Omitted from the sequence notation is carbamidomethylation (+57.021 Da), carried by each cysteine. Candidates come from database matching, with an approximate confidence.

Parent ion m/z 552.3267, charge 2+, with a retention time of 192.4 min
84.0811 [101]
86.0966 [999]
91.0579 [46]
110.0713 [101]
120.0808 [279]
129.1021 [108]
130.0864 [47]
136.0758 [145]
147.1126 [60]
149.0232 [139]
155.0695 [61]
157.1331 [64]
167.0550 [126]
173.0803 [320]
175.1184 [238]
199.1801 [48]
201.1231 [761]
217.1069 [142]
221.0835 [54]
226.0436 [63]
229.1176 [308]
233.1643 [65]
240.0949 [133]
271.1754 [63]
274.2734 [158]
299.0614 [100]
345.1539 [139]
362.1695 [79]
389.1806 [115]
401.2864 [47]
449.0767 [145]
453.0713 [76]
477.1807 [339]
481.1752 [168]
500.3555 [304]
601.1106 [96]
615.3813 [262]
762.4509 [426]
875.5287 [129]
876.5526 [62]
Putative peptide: DLLFDVLLR
Reliability: firm, 99%
Other candidates: none in contention
Modifications: none | Molecular formula: C52H86N12O14 | Theoretical neutral mass: 1102.6386 Da | Error: +0.2 ppm | Share of listed intensity explained: 55% | Backbone bonds with an ion: 6 of 8 | Organism: Schistosoma mansoni | Observed mass: 1102.639 Da
What each peak is: imm L/I at 86.10, a2 at 201.12, y6 at 762.45, b2 at 229.12, y4 at 500.36, imm F at 120.08, y5 at 615.38, y1 at 175.12, y7 at 875.53, int(FDV) at 362.17, y2-NH3 at 271.18, y3 at 401.29

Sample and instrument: The specimen is from Schistosoma mansoni. Conditions of this sample: material: male head; time: adult, 45 days after mouse infection; sex: male. Enzyme: trypsin.